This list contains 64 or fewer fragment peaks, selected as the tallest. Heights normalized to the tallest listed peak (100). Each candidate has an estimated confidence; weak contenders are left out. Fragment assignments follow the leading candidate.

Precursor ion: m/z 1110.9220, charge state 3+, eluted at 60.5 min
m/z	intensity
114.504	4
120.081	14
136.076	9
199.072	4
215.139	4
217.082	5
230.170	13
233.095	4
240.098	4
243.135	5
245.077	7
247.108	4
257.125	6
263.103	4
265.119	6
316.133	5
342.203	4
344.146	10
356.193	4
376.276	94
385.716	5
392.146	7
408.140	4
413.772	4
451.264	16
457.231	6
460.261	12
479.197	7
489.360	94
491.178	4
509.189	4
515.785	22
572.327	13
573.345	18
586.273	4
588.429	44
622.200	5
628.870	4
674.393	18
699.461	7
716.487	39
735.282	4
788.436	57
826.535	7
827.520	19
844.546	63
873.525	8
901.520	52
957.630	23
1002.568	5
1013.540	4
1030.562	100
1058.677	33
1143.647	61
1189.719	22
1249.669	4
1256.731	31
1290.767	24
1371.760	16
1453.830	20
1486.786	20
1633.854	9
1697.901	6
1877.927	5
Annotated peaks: {"y1+ +K[+229.1629]": 376.28, "y2+ +I": 489.36, "y3+ +V": 588.43, "y4+ +Q": 716.49, "y5+ +Q": 844.55, "y6+ +I": 957.63, "y7+ +T": 1058.68, "y8+ +M": 1189.72, "y9+ +T": 1290.77, "y10+ +Y": 1453.83, "y12+ +DE": 1697.90, "b2+ +[+229.1629]-TE": 460.26, "b3+ +L": 573.35, "b4+ +T": 674.39, "b5+ +N": 788.44, "b6+ +I": 901.52, "b7+ +E": 1030.56, "b8+ +L": 1143.65, "b9+ +L": 1256.73, "b10+ +D": 1371.76, "b11+ +D": 1486.79, "b12+ +F": 1633.85, "b14+ +DE": 1877.93, "y4-NH3+": 699.46, "y5-NH3+": 827.52, "b7-NH3+": 1013.54, "a6+": 873.53, "a7+": 1002.57, "internal-LT": 215.14, "internal-DE-CO": 217.08, "internal-TM": 233.10, "internal-EL": 243.14, "internal-DE": 245.08, "internal-YT-H2O": 247.11, "internal-QQ": 257.13, "internal-DF": 263.10, "internal-YT": 265.12, "internal-LLD": 342.20, "internal-LDD": 344.15, "internal-QQV": 356.19, "internal-FDE": 392.15, "internal-DEY": 408.14, "internal-LLDD": 457.23, "internal-DEYT": 509.19, "imm. F": 120.08, "imm. Y": 136.08, "whole tag": 230.17}
Hits:
  [+229.1629]-TELTNIELLDDFDEYTMTIQQVIK[+229.1629]: 99%
Molecular formula: C143[13C]8H242N30[15N]2O49S | Calculated monoisotopic mass: 3329.7358 Da | Cleavages seen: 21 of 23 | Protein: Complement C3 (C3, P01027) | Location: 1547-1570 | Species: Mus musculus | Observed mass: 3329.744 Da

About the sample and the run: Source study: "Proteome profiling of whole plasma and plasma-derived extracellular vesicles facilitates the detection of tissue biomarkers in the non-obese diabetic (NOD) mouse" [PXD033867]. Organism of origin: Mus musculus. Plasma from pre-diabetic NOD mice (a type 1 diabetes model) was profiled as whole depleted plasma and as plasma-derived extracellular vesicle fractions. The aim was to test whether parallel analysis increases proteome depth and helps find tissue-enriched proteins. Recorded for this sample: strain: NOD; fraction: HiRIEF fraction 02. Proteins were subjected to digestion with trypsin. Fragmentation was carried out by HCD, with Q Exactive HF as the instrument.